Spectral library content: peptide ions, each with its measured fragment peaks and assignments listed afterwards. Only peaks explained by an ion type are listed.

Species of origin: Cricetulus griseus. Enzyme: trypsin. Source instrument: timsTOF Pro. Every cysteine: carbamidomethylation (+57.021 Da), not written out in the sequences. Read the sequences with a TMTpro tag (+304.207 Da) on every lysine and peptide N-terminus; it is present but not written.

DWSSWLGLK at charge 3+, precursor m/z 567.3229
159.093:100 "Imm-W"
305.213:2 "whole tag"
420.243:7 "b(1)"
451.319:16 "y(1)"
564.405:9 "y(2)"
606.317:7 "b(2)"
621.423:19 "y(3)"
665.355:8 "a(3)"
675.337:4 "b(3)-H2O"
693.351:14 "b(3)"
734.511:3 "y(4)"
752.388:8 "a(4)"
762.371:12 "b(4)-H2O"
780.384:22 "b(4)"
938.462:4 "a(5)"
966.456:2 "b(5)"
Confidence in the match: 99%

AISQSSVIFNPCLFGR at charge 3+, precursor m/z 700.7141
120.083:97 "Imm-F"
175.117:35 "y(1)"
376.256:32 "b(1)"
489.337:52 "b(2)"
548.372:13 "a(3)"
558.356:20 "b(3)-H2O"
576.367:45 "b(3)"
652.335:22 "y(5)"
704.431:10 "b(4)"
732.356:9 "y(6)-NH3"
749.374:100 "y(6)"
773.449:38 "b(5)-H2O"
860.481:25 "b(6)-H2O"
863.416:14 "y(7)"
878.495:26 "b(6)"
977.562:6 "b(7)"
1010.487:55 "y(8)"
1123.572:27 "y(9)"
Confidence in the match: 99%

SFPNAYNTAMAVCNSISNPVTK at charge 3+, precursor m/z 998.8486
136.077:77 "Imm-Y"
451.318:15 "y(1)"
539.312:6 "b(2)"
552.363:17 "y(2)"
651.433:5 "y(3)"
748.484:61 "y(4)"
821.448:24 "b(5)"
862.528:16 "y(5)"
949.565:24 "y(6)"
1062.630:5 "y(7)"
1181.596:45 "b(8)-H2O"
1199.621:23 "b(8)"
1252.632:100 "b(9)-H2O"
1270.660:33 "b(9)"
1932.909:13 "b(15)"
Confidence in the match: 99%